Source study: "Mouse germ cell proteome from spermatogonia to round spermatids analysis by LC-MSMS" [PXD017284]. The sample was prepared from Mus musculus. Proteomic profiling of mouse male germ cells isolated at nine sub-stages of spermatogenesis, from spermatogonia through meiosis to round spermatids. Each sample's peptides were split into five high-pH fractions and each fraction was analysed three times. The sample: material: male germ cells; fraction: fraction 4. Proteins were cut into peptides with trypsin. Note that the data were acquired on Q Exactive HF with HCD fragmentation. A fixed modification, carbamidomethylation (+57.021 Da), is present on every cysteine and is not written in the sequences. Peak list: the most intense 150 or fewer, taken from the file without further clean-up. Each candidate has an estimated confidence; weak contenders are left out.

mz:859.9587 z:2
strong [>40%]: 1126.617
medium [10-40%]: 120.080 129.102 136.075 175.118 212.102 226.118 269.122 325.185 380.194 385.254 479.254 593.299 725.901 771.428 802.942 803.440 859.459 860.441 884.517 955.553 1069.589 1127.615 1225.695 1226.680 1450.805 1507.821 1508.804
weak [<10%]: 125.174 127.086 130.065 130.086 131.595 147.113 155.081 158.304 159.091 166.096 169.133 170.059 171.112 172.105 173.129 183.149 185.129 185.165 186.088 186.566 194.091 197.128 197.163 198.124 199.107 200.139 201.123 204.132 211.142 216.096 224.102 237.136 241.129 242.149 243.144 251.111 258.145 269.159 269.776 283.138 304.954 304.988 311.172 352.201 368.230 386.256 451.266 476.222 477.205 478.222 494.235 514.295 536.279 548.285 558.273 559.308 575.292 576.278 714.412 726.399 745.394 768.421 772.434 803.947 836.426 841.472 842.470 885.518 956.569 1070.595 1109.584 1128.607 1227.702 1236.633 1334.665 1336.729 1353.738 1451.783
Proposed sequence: GGPGPQVGNALGSLEPLR
ID confidence: 0.99
Other contenders: none
PTMs: none
Chemical formula: C74H123N23O24
Mass error: -4.8 ppm
Intensity explained: 72%
Cleavages seen: 14 of 17
Protein's organism: Mus musculus
Stretches of unproven order: S13-L14, P16-L17
Peak labels:
127.086,internal GP-CO
155.081,internal GP
171.112,internal LG
173.129,internal SL-CO
175.118,y1
183.149,internal PL-CO
185.129,internal AL
186.088,internal NA
194.091,b3-H2O
198.124,internal PQ-CO
201.123,internal SL
211.142,internal PL
212.102,b3
226.118,internal PQ
241.129,a4
242.149,internal ALG
251.111,b4-H2O
258.145,internal LGS
269.122,b4
283.138,internal GPQ
325.185,internal PQV
368.230,y3-NH3
380.194,internal PGPQ
385.254,y3
386.256,y3 M+1
476.222,b6-H2O
477.205,b6-NH3
494.235,b6
514.295,y4
536.279,internal PGPQVG
575.292,b7-H2O
576.278,b7-NH3
593.299,b7
714.412,y6
725.901,y14²⁺
726.399,y14²⁺ M+1
745.394,y15-H2O²⁺
771.428,y7
772.434,y7 M+1
802.942,y16²⁺
803.440,y16²⁺ M+1
803.947,y16²⁺ M+2
884.517,y8
885.518,y8 M+1
955.553,y9
1069.589,y10
1070.595,y10 M+1
1109.584,y11-NH3
1126.617,y11
1127.615,y11 M+1
1225.695,y12
1334.665,b15
1336.729,y13-NH3
1353.738,y13
1450.805,y14
1507.821,y15